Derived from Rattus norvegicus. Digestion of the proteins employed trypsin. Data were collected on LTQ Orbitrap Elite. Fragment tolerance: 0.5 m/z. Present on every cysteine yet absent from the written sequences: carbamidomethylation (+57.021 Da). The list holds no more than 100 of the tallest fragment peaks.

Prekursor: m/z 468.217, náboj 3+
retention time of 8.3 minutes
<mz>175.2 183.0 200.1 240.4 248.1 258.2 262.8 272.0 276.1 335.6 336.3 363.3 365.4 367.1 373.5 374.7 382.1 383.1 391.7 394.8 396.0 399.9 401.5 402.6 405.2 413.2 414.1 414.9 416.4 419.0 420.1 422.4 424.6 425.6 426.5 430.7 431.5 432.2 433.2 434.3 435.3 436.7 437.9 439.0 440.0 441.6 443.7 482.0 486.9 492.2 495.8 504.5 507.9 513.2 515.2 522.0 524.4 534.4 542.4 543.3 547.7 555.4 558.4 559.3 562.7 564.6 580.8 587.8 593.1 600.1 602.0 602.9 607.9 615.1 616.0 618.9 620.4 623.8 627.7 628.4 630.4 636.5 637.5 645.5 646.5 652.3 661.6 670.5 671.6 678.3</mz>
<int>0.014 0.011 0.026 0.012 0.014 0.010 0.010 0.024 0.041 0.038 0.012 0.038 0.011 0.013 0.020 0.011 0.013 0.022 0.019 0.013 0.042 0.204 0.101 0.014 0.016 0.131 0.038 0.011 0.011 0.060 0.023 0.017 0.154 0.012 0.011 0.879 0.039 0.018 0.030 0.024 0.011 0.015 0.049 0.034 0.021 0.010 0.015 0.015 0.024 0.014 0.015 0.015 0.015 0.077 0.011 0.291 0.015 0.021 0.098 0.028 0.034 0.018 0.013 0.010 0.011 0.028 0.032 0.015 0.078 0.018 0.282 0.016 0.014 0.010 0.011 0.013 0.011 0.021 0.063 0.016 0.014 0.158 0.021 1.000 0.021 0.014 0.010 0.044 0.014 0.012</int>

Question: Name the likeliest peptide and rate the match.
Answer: (ac)-ASCDEKKEHTR (prob. 99%)

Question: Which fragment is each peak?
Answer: 276.1 (y2), 399.9 (y6++), 401.5 (y9+++), 413.2 (y3), 414.1 (y3 isotope), 430.7 (y10+++), 522.0 (y8++), 542.4 (y4), 543.3 (y4 isotope), 602.0 (y9++), 636.5 (y10-H2O++), 645.5 (y10++), 670.5 (y5), 671.6 (y5 isotope)

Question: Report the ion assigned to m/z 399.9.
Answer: The peak at m/z 399.9 is y6++: the last 6 residues (KKEHTR), charge 2+.